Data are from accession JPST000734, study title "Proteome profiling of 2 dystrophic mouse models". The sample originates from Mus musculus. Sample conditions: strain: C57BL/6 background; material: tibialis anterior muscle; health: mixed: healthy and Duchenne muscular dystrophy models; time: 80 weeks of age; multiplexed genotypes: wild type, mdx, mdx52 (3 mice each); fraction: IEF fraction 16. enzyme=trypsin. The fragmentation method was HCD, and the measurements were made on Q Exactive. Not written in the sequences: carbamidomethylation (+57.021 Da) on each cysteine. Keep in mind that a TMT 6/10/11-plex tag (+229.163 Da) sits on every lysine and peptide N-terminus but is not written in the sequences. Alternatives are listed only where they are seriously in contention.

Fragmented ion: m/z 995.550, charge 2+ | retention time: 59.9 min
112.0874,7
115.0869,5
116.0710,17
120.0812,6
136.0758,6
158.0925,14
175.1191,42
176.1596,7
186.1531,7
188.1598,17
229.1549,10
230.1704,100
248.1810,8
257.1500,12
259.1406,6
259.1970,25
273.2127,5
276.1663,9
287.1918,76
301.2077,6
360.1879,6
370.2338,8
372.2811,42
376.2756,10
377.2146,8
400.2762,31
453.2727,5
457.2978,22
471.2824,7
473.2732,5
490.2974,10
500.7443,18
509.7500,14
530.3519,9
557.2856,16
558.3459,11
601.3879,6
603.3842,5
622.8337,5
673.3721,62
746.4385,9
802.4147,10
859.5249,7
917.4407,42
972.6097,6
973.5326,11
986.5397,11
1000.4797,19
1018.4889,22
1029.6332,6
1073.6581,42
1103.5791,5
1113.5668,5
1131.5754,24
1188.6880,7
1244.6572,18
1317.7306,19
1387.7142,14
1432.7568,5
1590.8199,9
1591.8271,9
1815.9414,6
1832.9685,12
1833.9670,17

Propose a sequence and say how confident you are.
GLGTDEDTLIE[Methyl]ILTTR
How sure: very likely, 90%

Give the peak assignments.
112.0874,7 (imm. R-17)
115.0869,5 (unassigned)
116.0710,17 (unassigned)
120.0812,6 (unassigned)
136.0758,6 (unassigned)
158.0925,14 (y1-17)
175.1191,42 (y1)
176.1596,7 (unassigned)
186.1531,7 (unassigned)
188.1598,17 (unassigned)
229.1549,10 (internal-IE[Methyl]-28)
230.1704,100 (cleaved tag)
248.1810,8 (unassigned)
257.1500,12 (internal-IE[Methyl])
259.1406,6 (y2-17)
259.1970,25 (a1)
273.2127,5 (unassigned)
276.1663,9 (y2)
287.1918,76 (b1)
301.2077,6 (unassigned)
360.1879,6 (y3-17)
370.2338,8 (internal-LIE[Methyl])
372.2811,42 (a2)
376.2756,10 (unassigned)
377.2146,8 (y3)
400.2762,31 (b2)
453.2727,5 (unassigned)
457.2978,22 (b3)
471.2824,7 (internal-TLIE[Methyl])
473.2732,5 (y4-17)
490.2974,10 (y4)
500.7443,18 (unassigned)
509.7500,14 (unassigned)
530.3519,9 (a4)
557.2856,16 (unassigned)
558.3459,11 (b4)
601.3879,6 (unassigned)
603.3842,5 (y5)
622.8337,5 (unassigned)
673.3721,62 (b5)
746.4385,9 (y6)
802.4147,10 (b6)
859.5249,7 (y7)
917.4407,42 (b7)
972.6097,6 (y8)
973.5326,11 (unassigned)
986.5397,11 (p-18^2)
1000.4797,19 (b8-18)
1018.4889,22 (b8)
1029.6332,6 (unassigned)
1073.6581,42 (y9)
1103.5791,5 (a9)
1113.5668,5 (b9-18)
1131.5754,24 (b9)
1188.6880,7 (y10)
1244.6572,18 (b10)
1317.7306,19 (y11)
1387.7142,14 (b11)
1432.7568,5 (y12)
1590.8199,9 (y14)
1591.8271,9 (y14 13C)
1815.9414,6 (unassigned)
1832.9685,12 (unassigned)
1833.9670,17 (unassigned)

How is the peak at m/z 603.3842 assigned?
The peak at m/z 603.3842 is y5: the last 5 residues (ILTTR), charge 1+.

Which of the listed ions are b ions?
b1, b2, b3, b4, b5, b6, b7, b8, b9, b10 and b11.